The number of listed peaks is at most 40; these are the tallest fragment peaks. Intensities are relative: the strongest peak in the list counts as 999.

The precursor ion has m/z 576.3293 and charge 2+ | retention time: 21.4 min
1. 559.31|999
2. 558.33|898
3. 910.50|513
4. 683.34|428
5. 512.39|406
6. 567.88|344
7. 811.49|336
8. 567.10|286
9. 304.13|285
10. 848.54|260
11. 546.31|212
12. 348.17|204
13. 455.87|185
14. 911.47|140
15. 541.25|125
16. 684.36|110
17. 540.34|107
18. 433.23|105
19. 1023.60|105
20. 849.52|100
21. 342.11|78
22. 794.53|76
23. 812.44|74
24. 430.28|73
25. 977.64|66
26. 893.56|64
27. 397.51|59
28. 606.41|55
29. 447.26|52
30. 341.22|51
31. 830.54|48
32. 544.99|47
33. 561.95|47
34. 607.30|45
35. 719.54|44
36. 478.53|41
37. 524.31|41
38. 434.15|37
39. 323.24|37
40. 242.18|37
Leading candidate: KIVQHLEER
Probability correct: 99%
Runners-up: none in contention
Mods: none
Elemental formula: C50H86N16O15
Precursor mass error: -1.6 ppm
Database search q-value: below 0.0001
Protein match: Uncharacterized protein SAV0385 (SAV0385, P60854)
Position in protein: 19-27
Species: Staphylococcus aureus
Measured neutral mass: 1150.644 Da
Fragment matches:
mz,ion
242.18,b2
304.13,y2
323.24,b3-H2O
341.22,b3
342.11,y5++
433.23,y3
434.15,y3 isotope
455.87,y7++
512.39,y8++
546.31,y4
606.41,b5
683.34,y5
684.36,y5 isotope
719.54,b6
794.53,y6-NH3
811.49,y6
812.44,y6 isotope
830.54,b7-H2O
848.54,b7
849.52,b7 isotope
893.56,y7-NH3
910.50,y7
911.47,y7 isotope
977.64,b8
1023.60,y8

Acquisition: Source organism: Staphylococcus aureus subsp. aureus str. Newman. Cleavage enzyme: trypsin. The data were collected using CID fragmentation. The fragment scans are low resolution (about ±0.5 m/z).